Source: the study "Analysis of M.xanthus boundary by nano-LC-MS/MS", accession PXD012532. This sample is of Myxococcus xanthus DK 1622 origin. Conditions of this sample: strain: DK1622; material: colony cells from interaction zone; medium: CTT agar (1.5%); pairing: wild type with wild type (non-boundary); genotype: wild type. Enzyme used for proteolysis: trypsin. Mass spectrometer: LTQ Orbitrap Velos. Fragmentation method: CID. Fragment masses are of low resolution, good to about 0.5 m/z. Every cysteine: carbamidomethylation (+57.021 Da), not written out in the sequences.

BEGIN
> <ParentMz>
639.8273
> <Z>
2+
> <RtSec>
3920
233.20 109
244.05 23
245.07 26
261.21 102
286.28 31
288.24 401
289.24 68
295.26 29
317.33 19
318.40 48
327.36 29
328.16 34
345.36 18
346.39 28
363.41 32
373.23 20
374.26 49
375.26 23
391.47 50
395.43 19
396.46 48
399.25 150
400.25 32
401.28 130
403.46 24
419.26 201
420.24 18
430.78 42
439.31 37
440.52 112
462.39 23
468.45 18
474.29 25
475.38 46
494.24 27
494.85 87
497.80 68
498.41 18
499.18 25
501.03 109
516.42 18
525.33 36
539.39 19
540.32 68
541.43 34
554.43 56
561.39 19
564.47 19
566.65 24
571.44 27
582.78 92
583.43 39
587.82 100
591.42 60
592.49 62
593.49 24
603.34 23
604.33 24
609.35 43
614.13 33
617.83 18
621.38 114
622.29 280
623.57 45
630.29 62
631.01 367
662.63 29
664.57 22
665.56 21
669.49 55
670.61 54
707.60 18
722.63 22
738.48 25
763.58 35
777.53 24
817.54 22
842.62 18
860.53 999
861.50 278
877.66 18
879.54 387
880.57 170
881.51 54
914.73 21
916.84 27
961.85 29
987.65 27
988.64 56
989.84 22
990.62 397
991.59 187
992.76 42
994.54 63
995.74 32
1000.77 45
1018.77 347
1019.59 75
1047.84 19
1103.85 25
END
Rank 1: FLGTPTAEVMGR
ID confidence: 99%
Mods: none
Precursor error: -2.9 ppm
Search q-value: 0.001
Taxon: Myxococcus xanthus
Neutral mass: 1277.640 Da
Specificity: one end was not made by the enzyme
Order not fixed by the main ion series: F1-L2, G3-T4, T6-A7, M10-R12
Ion assignments:
363.41 y3
462.39 y4
591.42 y5
763.58 y7
860.53 y8
1018.77 y10
261.21 b2
419.26 b4
817.54 b8
501.03 y10-H2O 2+
401.28 b4-H2O
233.20 a2
631.01 prec-H2O 2+
420.24 b4 M+1
861.50 y8 M+1